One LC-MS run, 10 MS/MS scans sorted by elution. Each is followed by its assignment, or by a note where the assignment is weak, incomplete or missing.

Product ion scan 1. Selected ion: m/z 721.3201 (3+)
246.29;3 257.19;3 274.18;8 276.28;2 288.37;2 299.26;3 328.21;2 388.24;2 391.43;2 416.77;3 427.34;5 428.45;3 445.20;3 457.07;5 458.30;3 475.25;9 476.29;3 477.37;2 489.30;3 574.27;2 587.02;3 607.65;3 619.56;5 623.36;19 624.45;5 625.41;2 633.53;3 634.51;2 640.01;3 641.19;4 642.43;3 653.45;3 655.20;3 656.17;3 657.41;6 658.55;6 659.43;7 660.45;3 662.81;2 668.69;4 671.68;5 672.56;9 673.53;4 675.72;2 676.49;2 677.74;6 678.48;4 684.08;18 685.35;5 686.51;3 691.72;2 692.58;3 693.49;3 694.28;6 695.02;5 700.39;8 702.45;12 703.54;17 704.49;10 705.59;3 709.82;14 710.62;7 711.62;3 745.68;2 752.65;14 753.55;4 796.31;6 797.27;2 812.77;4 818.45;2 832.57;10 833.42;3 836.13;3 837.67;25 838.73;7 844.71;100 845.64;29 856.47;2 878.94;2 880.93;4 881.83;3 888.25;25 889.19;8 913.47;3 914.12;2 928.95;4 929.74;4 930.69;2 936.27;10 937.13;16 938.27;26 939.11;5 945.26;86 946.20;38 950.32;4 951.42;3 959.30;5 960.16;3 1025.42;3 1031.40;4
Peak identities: y7 = 832.57; y13++ = 752.65; y15++ = 844.71; y16++ = 888.25; y17++ = 945.26; y18+++ = 684.08; b2 = 274.18; b3 = 388.24; b4 = 475.25; b6 = 659.43; y17-H2O++ = 936.27; b4 M+1 = 476.29; b6 M+1 = 660.45; y7 M+1 = 833.42
Possible identities:
- LC[Carbamidomethyl]NSPSPQM[Oxidation]NGKPC[Carbamidomethyl]EGE[Methyl]AR, probability 45%
- LC[Carbamidomethyl]NSPSPQM[Oxidation]NGKPC[Carbamidomethyl]E[Methyl]GEAR, probability 35%
Measured neutral mass: 2160.938 Da

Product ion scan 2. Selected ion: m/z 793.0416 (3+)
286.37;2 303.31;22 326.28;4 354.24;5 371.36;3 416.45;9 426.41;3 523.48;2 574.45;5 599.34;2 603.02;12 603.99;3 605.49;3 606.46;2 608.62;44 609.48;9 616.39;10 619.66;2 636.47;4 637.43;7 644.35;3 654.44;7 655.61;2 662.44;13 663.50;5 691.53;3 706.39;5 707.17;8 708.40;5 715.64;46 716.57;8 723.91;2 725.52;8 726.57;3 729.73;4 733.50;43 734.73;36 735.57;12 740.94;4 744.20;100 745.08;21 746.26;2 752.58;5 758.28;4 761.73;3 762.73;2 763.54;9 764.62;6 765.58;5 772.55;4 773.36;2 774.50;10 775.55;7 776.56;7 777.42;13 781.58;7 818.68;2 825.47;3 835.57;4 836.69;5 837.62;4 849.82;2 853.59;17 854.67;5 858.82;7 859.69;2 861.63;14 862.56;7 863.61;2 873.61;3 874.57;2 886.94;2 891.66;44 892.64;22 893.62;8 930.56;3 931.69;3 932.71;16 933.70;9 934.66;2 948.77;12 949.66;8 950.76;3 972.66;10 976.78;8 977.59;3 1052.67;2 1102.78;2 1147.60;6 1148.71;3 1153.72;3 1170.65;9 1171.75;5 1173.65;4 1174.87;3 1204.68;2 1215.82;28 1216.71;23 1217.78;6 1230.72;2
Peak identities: y5 = 605.49; y5++ = 303.31; y6 = 662.44; y7 = 763.54; y11 = 1147.60; y12 = 1204.68; y12++ = 603.02; y14++ = 715.64; y15++ = 744.20; y20++ = 976.78; b5 = 426.41; b7 = 636.47; b10 = 891.66; b11 = 948.77; b13 = 1173.65; b14 = 1230.72; y2-H2O = 286.37; y9-NH3 = 932.71; b9-H2O = 774.50; y6 M+1 = 663.50; b9-H2O M+1 = 775.55; y9-NH3 M+1 = 933.70; y11 M+1 = 1148.71
Possible identities:
- TGPP[Oxidation]GPP[Oxidation]GVVGPQGPTGETGPM[Oxidation]GER, probability 50%
- TGPP[Oxidation]GPP[Oxidation]GVVGPQGPTGETGP[Oxidation]MGER, probability 15%
Measured neutral mass: 2376.103 Da

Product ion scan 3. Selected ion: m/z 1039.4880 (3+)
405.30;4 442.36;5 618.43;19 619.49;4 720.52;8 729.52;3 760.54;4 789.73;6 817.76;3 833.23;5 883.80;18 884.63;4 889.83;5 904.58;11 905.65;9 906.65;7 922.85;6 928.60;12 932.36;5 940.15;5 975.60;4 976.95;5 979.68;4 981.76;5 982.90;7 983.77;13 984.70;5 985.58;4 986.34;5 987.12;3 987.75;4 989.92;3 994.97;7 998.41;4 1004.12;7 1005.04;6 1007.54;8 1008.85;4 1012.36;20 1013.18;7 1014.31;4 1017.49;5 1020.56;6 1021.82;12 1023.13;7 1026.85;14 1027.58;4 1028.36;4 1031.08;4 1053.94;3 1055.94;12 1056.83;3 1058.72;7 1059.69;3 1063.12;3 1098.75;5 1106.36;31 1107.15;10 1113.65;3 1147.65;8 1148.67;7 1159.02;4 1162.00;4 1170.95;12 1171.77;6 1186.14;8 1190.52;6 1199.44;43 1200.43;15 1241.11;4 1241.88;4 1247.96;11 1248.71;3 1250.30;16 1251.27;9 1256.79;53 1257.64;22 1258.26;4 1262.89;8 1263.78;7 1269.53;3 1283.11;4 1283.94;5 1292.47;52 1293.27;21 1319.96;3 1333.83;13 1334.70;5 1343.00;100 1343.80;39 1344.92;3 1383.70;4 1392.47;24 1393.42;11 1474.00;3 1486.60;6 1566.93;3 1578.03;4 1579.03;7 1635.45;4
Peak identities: y5 = 618.43; y8 = 904.58; y10 = 1147.65; y15++ = 883.80; y16++ = 940.15; y17++ = 983.77; y18++ = 1012.36; y19++ = 1055.94; y20++ = 1106.36; y21++ = 1170.95; y22++ = 1199.44; y23++ = 1256.79; y24++ = 1292.47; y25++ = 1343.00; y26++ = 1392.47; y26+++ = 928.60; b10 = 1007.54; b23++ = 1186.14; b24++ = 1250.30; y23-H2O++ or y23-NH3++ = 1247.96; y5 M+1 = 619.49; y10 M+1 = 1148.67
Possible identities:
- LGYVTADGETSGSITC[Carbamidomethyl]GKD[Carbamidomethyl]GWSAQPTC[Carbamidomethyl]IK, probability 60%
- LGYVTADGETSGSITC[Carbamidomethyl]GK[Carbamidomethyl]DGWSAQPTC[Carbamidomethyl]IK, probability 15%
Measured neutral mass: 3115.442 Da

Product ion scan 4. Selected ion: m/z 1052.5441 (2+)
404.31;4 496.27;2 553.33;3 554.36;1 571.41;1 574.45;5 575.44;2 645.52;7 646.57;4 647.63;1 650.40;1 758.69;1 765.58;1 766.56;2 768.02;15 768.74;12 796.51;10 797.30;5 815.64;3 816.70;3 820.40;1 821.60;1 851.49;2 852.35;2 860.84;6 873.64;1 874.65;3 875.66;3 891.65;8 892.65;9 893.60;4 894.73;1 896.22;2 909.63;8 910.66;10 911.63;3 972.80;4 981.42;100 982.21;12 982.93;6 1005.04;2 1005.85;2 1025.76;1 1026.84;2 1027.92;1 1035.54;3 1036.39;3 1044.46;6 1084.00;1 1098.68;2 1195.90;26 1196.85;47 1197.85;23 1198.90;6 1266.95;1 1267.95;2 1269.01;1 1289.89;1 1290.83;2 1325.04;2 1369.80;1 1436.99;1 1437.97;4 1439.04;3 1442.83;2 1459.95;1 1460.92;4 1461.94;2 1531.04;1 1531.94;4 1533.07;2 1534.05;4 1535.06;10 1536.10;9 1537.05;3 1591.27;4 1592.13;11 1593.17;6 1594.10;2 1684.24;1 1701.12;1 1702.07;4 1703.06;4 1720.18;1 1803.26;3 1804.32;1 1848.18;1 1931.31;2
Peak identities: y4 = 404.31; y6 = 574.45; y7 = 645.52; y9 = 815.64; y11 = 1025.76; y13 = 1195.90; y17 = 1534.05; b11 = 909.63; y10-H2O = 910.66; y19-NH3 = 1702.07; b7-H2O = 553.33; b11-H2O = 891.65; b11-NH3 = 892.65; y6 M+1 = 575.44; y7 M+1 = 646.57; b11-NH3 M+1 = 893.60; y19-NH3 M+1 = 1703.06
Possible identities:
- GSP[Oxidation]GAQGPP[Oxidation]GAP[Oxidation]GPLGIAGITGAR, probability 35%
Measured neutral mass: 2103.074 Da

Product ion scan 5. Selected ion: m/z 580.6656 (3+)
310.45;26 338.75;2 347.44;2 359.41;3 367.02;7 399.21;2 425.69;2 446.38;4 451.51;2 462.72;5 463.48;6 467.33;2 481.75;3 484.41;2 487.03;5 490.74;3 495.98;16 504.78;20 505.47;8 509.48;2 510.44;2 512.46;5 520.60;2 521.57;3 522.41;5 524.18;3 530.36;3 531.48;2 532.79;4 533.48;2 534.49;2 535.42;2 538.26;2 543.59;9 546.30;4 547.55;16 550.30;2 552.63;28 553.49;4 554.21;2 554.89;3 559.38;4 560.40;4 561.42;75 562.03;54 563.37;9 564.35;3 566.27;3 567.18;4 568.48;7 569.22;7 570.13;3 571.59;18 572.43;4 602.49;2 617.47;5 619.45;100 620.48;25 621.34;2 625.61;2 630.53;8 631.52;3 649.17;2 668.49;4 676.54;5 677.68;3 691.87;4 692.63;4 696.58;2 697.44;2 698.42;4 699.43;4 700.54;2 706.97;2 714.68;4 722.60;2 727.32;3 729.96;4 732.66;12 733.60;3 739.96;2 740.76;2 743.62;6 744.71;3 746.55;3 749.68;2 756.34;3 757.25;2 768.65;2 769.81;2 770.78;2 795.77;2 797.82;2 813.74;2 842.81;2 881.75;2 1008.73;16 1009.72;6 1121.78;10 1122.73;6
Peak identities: y3 = 359.41; y4 = 522.41; y5 = 619.45; y5++ = 310.45; y6 = 732.66; b4 = 534.49; b6 = 722.60; b9 = 1008.73; b9++ = 504.78; b10 = 1121.78; b10++ = 561.42; b9-H2O++ = 495.98; b10-H2O++ = 552.63; y5 M+1 = 620.48; y6 M+1 = 733.60; b9 M+1 = 1009.72; b10 M+1 = 1122.73
Possible identities:
- IH[Carbamidomethyl]LISTQSAIPYALR, probability 70%
Measured neutral mass: 1738.975 Da

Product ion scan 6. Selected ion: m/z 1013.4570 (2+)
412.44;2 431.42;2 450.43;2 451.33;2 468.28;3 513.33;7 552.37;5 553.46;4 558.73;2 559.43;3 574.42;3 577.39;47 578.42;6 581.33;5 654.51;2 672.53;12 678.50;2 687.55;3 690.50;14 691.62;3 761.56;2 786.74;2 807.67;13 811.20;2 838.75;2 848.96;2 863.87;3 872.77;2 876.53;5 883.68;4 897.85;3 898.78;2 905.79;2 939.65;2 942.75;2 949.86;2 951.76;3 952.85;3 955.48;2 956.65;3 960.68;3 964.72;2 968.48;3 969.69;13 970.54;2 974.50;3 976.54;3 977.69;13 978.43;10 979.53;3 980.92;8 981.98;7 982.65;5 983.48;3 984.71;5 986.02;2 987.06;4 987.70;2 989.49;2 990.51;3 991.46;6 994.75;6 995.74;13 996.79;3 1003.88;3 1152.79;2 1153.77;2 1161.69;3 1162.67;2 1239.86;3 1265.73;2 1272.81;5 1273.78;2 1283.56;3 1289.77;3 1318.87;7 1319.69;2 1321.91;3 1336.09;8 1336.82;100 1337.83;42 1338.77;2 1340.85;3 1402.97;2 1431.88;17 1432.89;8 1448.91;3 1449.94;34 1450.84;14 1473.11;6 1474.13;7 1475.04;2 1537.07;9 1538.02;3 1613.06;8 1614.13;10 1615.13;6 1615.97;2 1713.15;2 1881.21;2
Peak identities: y7 = 761.56; y8 = 876.53; y10 = 1152.79; y11 = 1239.86; y12 = 1336.82; y13 = 1449.94; y14 = 1537.07; y16++ = 905.79; b11 = 1265.73; y9-H2O = 987.70; y5 or b5 = 577.39; b6-H2O or y6-H2O = 672.53; b6 or y6 = 690.50; b13-H2O or y13-H2O = 1431.88; y10 M+1 = 1153.77; y12 M+1 = 1337.83; y13 M+1 = 1450.84; y14 M+1 = 1538.02
Possible identities:
- TDC[Carbamidomethyl]LSLPSFEN[Deamidated]AIPM[Oxidation]GEK, probability 65%
- TDC[Carbamidomethyl]LSLPSFEN[Deamidated]AIP[Oxidation]MGEK, probability 20%
Measured neutral mass: 2024.899 Da

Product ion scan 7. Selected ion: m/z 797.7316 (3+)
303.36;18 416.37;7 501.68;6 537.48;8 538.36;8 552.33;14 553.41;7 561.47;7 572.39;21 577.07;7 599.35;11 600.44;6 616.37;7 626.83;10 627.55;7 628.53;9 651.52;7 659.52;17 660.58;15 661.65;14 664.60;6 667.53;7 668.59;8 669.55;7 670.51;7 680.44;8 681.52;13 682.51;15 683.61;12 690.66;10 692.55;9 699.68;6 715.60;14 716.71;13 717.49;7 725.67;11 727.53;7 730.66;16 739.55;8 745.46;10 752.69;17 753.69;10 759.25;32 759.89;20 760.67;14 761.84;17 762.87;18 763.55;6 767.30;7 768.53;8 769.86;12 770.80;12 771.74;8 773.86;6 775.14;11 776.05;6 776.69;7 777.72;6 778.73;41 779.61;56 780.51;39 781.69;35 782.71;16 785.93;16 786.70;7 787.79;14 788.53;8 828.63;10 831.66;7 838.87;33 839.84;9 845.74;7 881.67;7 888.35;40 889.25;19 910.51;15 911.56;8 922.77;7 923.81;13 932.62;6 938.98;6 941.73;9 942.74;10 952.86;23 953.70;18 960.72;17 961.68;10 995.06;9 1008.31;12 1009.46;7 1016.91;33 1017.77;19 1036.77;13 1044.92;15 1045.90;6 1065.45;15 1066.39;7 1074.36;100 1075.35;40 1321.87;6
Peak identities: y2 = 303.36; y5 = 572.39; y6 = 659.52; y7 = 730.66; y8 = 845.74; y9 = 960.72; y10++ = 537.48; y12 = 1321.87; y15++ = 838.87; y16++ = 888.35; y18++ = 1016.91; y19++ = 1074.36; b5 = 616.37; b6 = 715.60; b7 = 828.63; b8 = 941.73; b14++ = 831.66; b16++ = 910.51; b5-NH3 = 599.35; y9 M+1 = 961.68
Possible identities:
- DKDQEVLLQ[Deamidated]TFLDDASPGDKR, probability 90%
Modified residues: deamidation on Q9
Formula: C102H163N27O39
Mass error: +5.4 ppm
Intensity explained: 28%
Measured neutral mass: 2390.173 Da
Residues the ladder does not order: D1-K2, Q4-E5, T10-F11, P17-D19, K20-R21

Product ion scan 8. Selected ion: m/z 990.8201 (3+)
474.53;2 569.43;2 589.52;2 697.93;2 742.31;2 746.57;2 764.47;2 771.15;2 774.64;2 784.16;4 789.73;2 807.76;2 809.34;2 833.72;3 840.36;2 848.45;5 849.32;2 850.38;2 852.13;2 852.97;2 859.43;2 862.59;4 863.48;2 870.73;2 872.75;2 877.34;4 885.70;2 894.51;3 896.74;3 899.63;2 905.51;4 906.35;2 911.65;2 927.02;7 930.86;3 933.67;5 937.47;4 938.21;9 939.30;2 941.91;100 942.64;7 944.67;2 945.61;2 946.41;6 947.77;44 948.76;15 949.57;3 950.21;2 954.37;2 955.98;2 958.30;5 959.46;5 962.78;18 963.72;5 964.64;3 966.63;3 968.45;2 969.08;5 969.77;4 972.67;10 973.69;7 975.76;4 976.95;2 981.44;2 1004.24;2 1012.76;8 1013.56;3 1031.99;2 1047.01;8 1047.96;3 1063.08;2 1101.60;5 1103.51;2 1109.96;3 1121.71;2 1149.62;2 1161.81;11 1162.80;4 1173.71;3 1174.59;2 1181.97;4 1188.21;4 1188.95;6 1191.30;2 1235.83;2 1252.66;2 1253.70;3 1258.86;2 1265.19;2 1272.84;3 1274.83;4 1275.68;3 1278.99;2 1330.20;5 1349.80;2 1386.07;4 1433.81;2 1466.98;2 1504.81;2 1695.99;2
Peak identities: y8 = 947.77; y9 = 1047.01; y10 = 1161.81; y11 = 1274.83; y20++ = 1191.30; b10 = 1252.66; b13++ = 784.16; b16++ = 962.78; y8 M+1 = 948.76; y9 M+1 = 1047.96; y10 M+1 = 1162.80; y11 M+1 = 1275.68
Possible identities:
- AQLYIDC[Carbamidomethyl]EKMENAELDVPIQSVFTR as its M+1 isotope, probability 60%
- AQLYIDC[Carbamidomethyl]EKMEN[Deamidated]AELDVPIQSVFTR, probability 10%
Measured neutral mass: 2969.438 Da (M+1 peak)

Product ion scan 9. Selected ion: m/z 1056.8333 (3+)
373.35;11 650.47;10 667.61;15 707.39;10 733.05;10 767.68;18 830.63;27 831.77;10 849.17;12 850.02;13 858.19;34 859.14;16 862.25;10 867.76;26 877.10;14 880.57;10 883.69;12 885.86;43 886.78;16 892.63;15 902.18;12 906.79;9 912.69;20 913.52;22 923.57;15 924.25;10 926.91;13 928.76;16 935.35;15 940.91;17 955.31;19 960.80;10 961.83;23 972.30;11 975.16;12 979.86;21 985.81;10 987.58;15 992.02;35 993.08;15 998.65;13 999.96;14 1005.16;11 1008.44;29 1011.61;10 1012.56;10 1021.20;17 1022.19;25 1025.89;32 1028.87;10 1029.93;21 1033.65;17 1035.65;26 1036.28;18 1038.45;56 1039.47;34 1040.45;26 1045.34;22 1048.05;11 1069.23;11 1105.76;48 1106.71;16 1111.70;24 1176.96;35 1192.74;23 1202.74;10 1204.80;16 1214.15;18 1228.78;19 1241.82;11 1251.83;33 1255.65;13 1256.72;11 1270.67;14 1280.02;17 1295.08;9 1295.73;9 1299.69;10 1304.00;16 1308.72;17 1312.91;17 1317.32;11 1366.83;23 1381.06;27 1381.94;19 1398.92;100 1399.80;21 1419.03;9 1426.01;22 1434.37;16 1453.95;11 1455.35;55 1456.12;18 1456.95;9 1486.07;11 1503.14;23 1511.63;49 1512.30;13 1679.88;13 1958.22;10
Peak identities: y3 = 373.35; y5 = 667.61; y6 = 830.63; y8 = 1105.76; y9 = 1192.74; y11 = 1366.83; y12 = 1453.95; y15++ = 885.86; y18++ = 1035.65; y23++ = 1312.91; b11 = 1228.78; b12 = 1299.69; b16++ = 858.19; b17++ = 902.18; b23++ = 1251.83; b24++ = 1317.32; b25++ = 1398.92; b26++ = 1455.35; b27++ = 1511.63; y5-NH3 or b12++ = 650.47; y6 M+1 = 831.77; y8 M+1 = 1106.71
Possible identities:
- NSVDELNNNVEAVSQ[Deamidated]TSSSSFQYMYLLK, probability 90%
Modified residues: deamidation on Q15
Formula: C136H210N34O51S
Mass error: +5.5 ppm
Intensity explained: 32%
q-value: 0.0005
Measured neutral mass: 3167.478 Da
Residues the ladder does not order: N1-E5, L6-V10, S14-T16, F21-Q22

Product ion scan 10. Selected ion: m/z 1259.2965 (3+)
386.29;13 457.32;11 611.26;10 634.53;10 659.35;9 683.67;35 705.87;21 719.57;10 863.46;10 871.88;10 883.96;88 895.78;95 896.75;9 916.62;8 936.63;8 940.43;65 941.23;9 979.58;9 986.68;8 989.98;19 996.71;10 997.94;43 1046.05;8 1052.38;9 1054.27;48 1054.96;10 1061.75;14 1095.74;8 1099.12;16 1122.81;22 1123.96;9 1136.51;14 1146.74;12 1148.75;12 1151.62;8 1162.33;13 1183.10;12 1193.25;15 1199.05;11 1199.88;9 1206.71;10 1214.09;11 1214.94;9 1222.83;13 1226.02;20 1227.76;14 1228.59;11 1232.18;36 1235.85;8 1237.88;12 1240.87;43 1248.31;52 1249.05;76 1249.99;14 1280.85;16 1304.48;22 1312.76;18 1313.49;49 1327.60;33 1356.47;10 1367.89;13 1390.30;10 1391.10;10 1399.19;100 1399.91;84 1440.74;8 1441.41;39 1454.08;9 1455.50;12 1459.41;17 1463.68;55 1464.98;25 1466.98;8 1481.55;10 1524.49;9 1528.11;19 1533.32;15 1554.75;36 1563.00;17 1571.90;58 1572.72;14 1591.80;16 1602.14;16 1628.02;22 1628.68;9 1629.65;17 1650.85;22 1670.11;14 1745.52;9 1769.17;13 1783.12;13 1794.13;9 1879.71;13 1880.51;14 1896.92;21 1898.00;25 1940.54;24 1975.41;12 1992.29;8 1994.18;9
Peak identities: y4 = 457.32; y6 = 683.67; y8 = 895.78; y11 = 1222.83; y13++ = 705.87; y16 = 1670.11; y17++ = 883.96; y18++ = 940.43; y19++ = 997.94; y20++ = 1054.96; y21++ = 1136.51; y23++ = 1249.05; y24++ = 1313.49; y26++ = 1399.19; y27++ = 1463.68; y28++ = 1528.11; y29++ = 1571.90; y30++ = 1628.68; b8 = 979.58; b10 = 1151.62; b16 = 1896.92; b18++ = 1054.27; b24++ = 1327.60; b26++ = 1441.41; y8 M+1 = 896.75; b16 M+1 = 1898.00
Possible identities:
- VEYELSEEGDEPQYLDLPSTATSVN[Deamidated]IPDLLPGRK, probability 55%
Measured neutral mass: 3774.868 Da

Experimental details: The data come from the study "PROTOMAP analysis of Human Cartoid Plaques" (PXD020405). Sample species: Homo sapiens. 100 µg protein extract separated on 10% SDS-PAGE; each lane cut into 22 bands, in-gel trypsin digestion; label-free LC-MS/MS on LTQ or LTQ Orbitrap Velos. Recorded for this sample: material: carotid atherosclerotic plaque tissue; clinical group: carotid atherosclerosis; method: SDS-PAGE in-gel tryptic digest, label-free LC-MS/MS; fraction: gel band 3. Cleavage enzyme: trypsin. Which fragmentation method? CID. Low-resolution MS/MS; allow 0.5 m/z on fragment masses.